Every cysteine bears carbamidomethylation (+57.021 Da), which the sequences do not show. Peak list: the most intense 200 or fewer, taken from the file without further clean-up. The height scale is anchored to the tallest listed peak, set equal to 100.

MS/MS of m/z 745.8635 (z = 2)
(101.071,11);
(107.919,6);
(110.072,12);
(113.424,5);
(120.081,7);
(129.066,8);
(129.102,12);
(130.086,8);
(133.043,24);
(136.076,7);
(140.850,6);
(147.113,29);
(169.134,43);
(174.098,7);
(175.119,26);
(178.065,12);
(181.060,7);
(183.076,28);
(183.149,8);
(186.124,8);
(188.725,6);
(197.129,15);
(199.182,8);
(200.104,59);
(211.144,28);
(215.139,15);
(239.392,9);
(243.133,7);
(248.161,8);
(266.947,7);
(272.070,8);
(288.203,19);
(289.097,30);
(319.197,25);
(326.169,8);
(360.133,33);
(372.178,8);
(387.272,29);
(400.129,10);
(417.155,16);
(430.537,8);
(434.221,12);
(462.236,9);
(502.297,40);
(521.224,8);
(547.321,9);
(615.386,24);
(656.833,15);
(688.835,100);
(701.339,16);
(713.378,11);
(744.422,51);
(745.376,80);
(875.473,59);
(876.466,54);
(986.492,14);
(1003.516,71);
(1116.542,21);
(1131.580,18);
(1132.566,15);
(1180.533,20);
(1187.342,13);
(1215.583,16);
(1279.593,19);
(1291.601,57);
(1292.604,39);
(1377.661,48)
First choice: AQCQQMEIDVLR
Chance of being right: 0.90
Competing matches: none in contention
Modifications: only the fixed ones
Monoisotopic mass: 1489.7017 Da
Bond coverage: 9 of 11
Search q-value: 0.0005
Protein's organism: Drosophila melanogaster
Stretches of unproven order: A1-Q2, M6-E7
Fragment annotation:
175.119 → y1+
288.203 → y2+
387.272 → y3+
502.297 → y4+
615.386 → y5+
875.473 → y7+
1003.516 → y8+
1131.580 → y9+
1291.601 → y10+
200.104 → b2+
360.133 → b3+
986.492 → y8-NH3+
701.339 → y11-H2O++
183.076 → b2-NH3+
417.155 → internal QCQ
101.071 → Q immonium
133.043 → C(cam) immonium
1292.604 → y10+ iso1

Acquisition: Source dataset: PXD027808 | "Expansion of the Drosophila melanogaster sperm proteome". The sample comes from Drosophila melanogaster. Sample details: strain: w1118; material: sperm from seminal vesicles; time: 7 days old; medium: cornmeal medium. Proteins were cut into peptides with trypsin. MS used: Q Exactive.